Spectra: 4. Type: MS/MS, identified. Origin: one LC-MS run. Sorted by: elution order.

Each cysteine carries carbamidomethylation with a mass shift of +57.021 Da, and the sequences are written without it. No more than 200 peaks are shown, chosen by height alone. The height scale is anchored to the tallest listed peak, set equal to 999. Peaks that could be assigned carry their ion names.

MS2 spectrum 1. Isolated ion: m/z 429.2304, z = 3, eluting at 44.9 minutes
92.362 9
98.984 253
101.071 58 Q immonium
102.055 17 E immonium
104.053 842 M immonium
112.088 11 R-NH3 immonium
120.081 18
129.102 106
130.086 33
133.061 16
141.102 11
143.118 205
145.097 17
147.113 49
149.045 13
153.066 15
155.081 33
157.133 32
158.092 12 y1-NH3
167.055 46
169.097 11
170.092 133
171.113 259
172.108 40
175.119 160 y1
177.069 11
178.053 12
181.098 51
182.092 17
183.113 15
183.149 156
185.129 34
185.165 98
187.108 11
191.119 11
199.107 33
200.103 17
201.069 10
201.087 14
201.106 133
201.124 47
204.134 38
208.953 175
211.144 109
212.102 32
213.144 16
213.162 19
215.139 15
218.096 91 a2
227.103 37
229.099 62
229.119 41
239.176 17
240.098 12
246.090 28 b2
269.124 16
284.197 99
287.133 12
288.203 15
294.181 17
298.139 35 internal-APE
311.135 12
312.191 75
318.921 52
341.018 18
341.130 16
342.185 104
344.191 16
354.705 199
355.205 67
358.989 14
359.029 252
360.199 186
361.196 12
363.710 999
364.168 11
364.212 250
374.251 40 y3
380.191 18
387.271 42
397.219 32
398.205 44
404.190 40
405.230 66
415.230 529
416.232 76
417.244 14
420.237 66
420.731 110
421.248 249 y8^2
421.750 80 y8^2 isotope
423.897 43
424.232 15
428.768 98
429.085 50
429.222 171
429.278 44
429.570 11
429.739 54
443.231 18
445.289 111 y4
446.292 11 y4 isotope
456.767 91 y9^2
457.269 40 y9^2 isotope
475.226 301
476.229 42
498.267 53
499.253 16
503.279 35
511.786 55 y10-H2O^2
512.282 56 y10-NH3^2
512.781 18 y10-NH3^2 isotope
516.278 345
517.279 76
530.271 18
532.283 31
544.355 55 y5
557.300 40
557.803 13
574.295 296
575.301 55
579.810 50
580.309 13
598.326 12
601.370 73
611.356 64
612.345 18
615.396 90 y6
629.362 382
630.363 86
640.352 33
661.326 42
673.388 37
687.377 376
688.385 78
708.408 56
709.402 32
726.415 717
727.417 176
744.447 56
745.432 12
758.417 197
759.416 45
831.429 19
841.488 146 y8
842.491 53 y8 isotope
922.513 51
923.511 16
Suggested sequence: NMQAPEAVAAKR
ID confidence: good, 90%
PTMs: none | Formula: C53H92N18O17S | Calculated monoisotopic mass: 1284.6609 Da | Matched intensity: 18% | Protein: Small ribosomal subunit protein uS5 (rpsE, Q9HWF2) | Protein positions: 147-158 | Protein's organism: Pseudomonas aeruginosa

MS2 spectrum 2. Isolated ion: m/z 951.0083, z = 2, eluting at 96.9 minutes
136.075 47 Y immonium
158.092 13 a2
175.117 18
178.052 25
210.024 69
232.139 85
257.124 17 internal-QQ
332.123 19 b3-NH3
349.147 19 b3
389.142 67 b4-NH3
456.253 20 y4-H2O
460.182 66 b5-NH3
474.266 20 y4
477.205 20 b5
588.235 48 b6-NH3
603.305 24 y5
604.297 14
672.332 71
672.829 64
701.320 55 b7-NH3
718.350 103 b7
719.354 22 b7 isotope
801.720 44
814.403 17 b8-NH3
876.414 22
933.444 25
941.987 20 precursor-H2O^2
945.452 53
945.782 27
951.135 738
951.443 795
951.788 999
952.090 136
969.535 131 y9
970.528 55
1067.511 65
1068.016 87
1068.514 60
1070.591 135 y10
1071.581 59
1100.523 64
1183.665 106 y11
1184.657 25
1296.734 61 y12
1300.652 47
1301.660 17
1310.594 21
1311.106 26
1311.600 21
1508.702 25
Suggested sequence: QGYGAQLITPAVVEAQQK
ID confidence: good, 90%
PTMs: none | Formula: C84H137N23O27 | Calculated monoisotopic mass: 1900.0054 Da | Matched intensity: 22% | Protein: Putative aliphatic sulfonates-binding protein (PA3445, Q9HYG1) | Protein positions: 273-290 | Protein's organism: Pseudomonas aeruginosa

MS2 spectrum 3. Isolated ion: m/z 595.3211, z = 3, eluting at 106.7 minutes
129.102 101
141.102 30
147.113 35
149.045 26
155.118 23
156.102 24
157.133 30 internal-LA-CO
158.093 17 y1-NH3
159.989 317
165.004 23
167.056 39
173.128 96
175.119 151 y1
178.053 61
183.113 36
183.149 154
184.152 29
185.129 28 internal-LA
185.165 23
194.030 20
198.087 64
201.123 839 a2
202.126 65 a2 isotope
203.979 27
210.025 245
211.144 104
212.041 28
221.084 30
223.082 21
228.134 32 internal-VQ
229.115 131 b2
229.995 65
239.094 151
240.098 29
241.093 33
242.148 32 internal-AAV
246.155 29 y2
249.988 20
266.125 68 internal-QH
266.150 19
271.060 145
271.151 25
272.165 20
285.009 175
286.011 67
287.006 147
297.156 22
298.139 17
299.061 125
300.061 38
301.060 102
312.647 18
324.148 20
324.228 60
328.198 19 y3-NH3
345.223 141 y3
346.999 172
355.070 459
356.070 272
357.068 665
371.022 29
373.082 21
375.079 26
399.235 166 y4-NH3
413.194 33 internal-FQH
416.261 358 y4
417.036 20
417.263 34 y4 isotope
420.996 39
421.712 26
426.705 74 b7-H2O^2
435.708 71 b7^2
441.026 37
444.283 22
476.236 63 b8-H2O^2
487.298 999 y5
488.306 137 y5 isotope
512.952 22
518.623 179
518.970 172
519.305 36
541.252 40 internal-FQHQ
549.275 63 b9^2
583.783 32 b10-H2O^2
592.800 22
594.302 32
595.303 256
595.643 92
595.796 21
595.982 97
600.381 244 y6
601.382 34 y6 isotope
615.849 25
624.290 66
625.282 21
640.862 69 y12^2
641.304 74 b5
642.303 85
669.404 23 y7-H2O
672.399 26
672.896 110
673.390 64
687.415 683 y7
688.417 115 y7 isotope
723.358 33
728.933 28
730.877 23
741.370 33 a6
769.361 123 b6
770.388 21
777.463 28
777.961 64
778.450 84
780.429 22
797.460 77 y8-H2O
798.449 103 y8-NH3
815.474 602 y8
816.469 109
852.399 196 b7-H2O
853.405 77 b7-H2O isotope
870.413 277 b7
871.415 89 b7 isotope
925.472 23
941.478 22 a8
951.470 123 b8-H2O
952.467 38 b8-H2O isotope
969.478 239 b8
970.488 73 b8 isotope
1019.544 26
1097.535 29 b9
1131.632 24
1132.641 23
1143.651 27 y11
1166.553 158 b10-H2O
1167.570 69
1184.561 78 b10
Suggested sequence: DLFQHQTVQSLAAVAR
ID confidence: firm, 99%
PTMs: none | Formula: C78H126N24O24 | Calculated monoisotopic mass: 1782.9377 Da | Matched intensity: 53% | Protein: PvdL (pvdL, Q9I157) | Protein positions: 2759-2774 | Protein's organism: Pseudomonas aeruginosa

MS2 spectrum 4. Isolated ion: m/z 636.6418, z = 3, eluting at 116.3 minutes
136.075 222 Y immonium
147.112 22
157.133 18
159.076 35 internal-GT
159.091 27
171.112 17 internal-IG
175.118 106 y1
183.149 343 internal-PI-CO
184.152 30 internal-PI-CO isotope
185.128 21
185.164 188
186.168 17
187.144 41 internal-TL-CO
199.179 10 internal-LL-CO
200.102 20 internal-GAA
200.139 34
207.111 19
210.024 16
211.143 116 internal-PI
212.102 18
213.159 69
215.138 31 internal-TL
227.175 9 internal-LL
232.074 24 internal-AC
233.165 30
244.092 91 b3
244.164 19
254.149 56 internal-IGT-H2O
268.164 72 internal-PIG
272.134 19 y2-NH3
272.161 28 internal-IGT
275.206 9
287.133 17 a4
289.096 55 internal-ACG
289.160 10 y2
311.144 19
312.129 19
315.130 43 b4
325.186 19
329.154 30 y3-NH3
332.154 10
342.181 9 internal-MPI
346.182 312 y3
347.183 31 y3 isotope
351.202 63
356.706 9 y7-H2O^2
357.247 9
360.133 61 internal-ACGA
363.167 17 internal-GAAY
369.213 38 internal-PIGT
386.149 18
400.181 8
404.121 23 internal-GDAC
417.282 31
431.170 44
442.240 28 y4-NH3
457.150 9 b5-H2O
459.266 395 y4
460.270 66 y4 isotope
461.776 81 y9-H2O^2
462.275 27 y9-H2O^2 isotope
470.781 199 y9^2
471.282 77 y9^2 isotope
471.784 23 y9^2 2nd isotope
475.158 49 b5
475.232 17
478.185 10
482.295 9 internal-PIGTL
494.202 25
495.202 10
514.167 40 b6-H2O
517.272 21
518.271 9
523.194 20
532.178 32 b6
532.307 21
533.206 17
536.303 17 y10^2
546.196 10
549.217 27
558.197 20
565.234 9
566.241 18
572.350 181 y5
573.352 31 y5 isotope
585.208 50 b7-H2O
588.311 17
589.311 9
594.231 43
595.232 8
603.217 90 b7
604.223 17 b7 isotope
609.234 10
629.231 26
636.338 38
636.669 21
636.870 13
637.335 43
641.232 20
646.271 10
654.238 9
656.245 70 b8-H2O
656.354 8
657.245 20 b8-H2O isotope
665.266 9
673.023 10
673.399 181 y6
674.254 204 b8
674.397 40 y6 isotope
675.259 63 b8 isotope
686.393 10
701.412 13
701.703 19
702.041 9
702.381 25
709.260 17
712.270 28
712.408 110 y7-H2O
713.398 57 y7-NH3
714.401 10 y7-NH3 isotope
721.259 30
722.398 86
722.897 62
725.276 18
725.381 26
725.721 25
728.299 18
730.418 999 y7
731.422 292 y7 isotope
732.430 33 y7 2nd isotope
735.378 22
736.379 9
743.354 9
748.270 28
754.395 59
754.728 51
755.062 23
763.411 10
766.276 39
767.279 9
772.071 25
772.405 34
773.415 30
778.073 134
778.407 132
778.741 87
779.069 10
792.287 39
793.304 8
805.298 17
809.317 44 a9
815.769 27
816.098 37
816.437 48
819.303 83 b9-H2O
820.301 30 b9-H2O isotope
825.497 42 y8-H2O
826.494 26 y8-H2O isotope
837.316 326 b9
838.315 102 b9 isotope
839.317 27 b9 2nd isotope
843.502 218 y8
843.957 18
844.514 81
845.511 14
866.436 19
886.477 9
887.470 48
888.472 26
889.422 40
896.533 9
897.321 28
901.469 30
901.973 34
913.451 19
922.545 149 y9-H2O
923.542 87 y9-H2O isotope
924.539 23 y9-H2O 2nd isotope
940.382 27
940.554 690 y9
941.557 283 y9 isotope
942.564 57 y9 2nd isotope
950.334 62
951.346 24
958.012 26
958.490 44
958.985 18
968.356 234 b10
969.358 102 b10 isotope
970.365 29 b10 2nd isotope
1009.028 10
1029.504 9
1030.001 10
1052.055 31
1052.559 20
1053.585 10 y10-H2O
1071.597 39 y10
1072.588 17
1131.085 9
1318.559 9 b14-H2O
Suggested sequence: AGDACGAAYMPIGTLLGNR
ID confidence: firm, 99%
PTMs: only the fixed ones | Formula: C80H130N24O26S2 | Calculated monoisotopic mass: 1906.9030 Da | Matched intensity: 71%

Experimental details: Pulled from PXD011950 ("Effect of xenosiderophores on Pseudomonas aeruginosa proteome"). organism=Pseudomonas aeruginosa PAO1. Cells lysed by sonication; protein precipitated with ammonium acetate in methanol, reduced, alkylated and digested with trypsin; nanoLC-MS/MS on an EASY-nLC 1000 with a Q Exactive Plus, label-free shotgun proteomics. Conditions of this sample: strain: PAO1; material: cell lysate; medium: iron-starvation medium. enzyme=trypsin.